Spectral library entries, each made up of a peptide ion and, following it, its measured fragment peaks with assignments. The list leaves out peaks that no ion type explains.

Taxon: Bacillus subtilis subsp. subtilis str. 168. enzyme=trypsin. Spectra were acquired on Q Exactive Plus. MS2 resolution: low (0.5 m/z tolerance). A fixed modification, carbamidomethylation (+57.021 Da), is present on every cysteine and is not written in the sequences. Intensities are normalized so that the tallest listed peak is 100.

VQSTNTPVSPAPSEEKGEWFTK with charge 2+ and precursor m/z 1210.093
395.3: 5 "y3"
581.4: 7 "y4"
767.6: 10 "y6"
809.4: 5 "b8-H2O"
810.4: 6 "b8-NH3"
827.5: 7 "b8"
886.0: 5 "y16-H2O 2+"
895.3: 37 "y7"
945.7: 11 "y17 2+"
1002.5: 5 "y18 2+"
1024.6: 8 "y8"
1025.6: 5 "y8 isotope"
1052.9: 10 "y19 2+"
1064.5: 7 "b11-H2O"
1096.9: 41 "y20 2+"
1153.4: 7 "y9"
1179.6: 5 "b12"
1319.7: 8 "y11-H2O"
1337.7: 73 "y11"
1338.6: 33 "y11 isotope"
1395.7: 9 "b14"
1408.7: 13 "y12"
1409.6: 5 "y12 isotope"
1487.7: 14 "y13-H2O"
1505.7: 87 "y13"
1506.6: 57 "y13 isotope"
1592.8: 80 "y14"
1593.8: 53 "y14 isotope"
1771.8: 9 "y16-NH3"
1788.8: 100 "y16"
1789.9: 77 "y16 isotope"
1838.9: 22 "b18"
1840.0: 7 "b18 isotope"
Confidence: very high